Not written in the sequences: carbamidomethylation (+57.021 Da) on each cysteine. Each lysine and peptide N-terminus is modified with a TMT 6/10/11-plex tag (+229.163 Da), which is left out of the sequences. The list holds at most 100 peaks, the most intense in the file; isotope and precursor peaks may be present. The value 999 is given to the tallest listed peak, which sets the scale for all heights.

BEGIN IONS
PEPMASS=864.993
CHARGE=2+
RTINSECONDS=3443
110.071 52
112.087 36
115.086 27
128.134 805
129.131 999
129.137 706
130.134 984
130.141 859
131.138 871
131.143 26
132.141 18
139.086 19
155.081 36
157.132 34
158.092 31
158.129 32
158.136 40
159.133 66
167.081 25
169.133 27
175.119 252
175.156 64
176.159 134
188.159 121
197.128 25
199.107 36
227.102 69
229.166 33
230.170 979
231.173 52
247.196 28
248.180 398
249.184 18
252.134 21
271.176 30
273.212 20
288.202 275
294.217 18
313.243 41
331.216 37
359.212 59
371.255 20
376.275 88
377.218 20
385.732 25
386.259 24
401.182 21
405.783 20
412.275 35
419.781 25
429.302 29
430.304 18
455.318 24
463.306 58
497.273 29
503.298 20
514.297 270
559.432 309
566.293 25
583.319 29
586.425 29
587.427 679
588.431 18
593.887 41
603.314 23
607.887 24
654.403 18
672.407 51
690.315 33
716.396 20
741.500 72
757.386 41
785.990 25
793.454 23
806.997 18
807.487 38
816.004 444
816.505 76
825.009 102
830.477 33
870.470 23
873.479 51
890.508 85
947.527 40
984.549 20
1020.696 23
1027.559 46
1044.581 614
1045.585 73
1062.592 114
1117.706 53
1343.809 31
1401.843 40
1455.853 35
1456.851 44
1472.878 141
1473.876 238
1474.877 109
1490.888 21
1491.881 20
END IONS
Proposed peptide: KPGPPLS(+79.97)PEIR (high, 99%)
Mods: phosphorylation on S7
Monoisotopic mass: 1727.9741 Da
Explained intensity: 76%
Protein match: Chromosome alignment-maintaining phosphoprotein 1 (CHAMP1, Q96JM3)
Ion assignments: 129.131 = reporter; 130.134 = reporter; 230.170 = intact tag; 131.138 = reporter; 130.141 = reporter; 128.134 = reporter; 129.137 = reporter; 587.427 = b1; 1044.581 = y10-H3PO4; 816.004 = p-H3PO4++; 559.432 = a1; 288.202 = y2; 514.297 = y4; 175.119 = y1; 890.508 = y8-H3PO4; 816.505 = p-H3PO4++ 13C; 1045.585 = y10-H3PO4 13C; 741.500 = b3; 227.102 = int. PE; 1117.706 = b7-H3PO4; 231.173 = intact tag 13C; 672.407 = b9-H3PO4++; 947.527 = y9-H3PO4; 199.107 = int. PE-CO; 112.087 = imm R-NH3; 155.081 = int. PG; 158.092 = y1-NH3; 1343.809 = b9-H3PO4; 271.176 = y2-NH3; 583.319 = y5-H3PO4; 497.273 = y4-NH3; 131.143 = reporter; 607.887 = b8-H3PO4++; 793.454 = y7-H3PO4; 252.134 = int. PGP; 588.431 = b1 13C; 132.141 = reporter 13C

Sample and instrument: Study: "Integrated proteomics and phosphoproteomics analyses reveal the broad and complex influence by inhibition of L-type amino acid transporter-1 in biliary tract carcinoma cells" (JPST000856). Origin (species): Homo sapiens. The sample: strain: KKU-213; material: biliary tract cancer cells; extract: IMAC phosphopeptide enrichment. The peptides come from proteins digested with trypsin. Source instrument: Q Exactive.